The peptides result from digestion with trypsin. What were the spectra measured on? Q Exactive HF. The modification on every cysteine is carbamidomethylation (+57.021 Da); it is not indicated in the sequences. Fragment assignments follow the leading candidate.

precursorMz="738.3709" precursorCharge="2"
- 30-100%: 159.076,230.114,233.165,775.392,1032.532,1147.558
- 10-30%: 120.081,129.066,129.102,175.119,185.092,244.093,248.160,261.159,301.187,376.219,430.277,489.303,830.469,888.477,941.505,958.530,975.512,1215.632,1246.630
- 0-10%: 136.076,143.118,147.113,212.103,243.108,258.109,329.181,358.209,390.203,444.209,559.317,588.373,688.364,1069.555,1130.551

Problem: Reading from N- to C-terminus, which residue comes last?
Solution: Arginine [R].

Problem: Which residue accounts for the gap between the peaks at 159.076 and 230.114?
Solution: Between the peaks lies a gap of 71.038, matching alanine (A), for which the residue mass is 71.037.

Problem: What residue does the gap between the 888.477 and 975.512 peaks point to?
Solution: Peak-to-peak difference 87.035; matches serine (S), residue mass 87.032.

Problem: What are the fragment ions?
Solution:
129.066,internal-GA
159.076,b2
175.119,y1
212.103,b3-H2O
230.114,b3
301.187,a4
329.181,b4
430.277,y4
444.209,b5
559.317,y5
688.364,y6
775.392,y7
888.477,y8
975.512,y9
1032.532,y10
1147.558,y11
1246.630,y12

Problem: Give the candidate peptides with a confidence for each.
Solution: TGAVDGSLSEEAALR
Reliability: very high, 99%
Other possibilities: none

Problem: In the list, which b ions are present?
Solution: b2, b3, b4 and b5.

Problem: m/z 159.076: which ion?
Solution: The m/z 159.076 peak is b2, meaning the first 2 residues (TG), charge 1+.

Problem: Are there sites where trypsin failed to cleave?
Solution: Count: 0.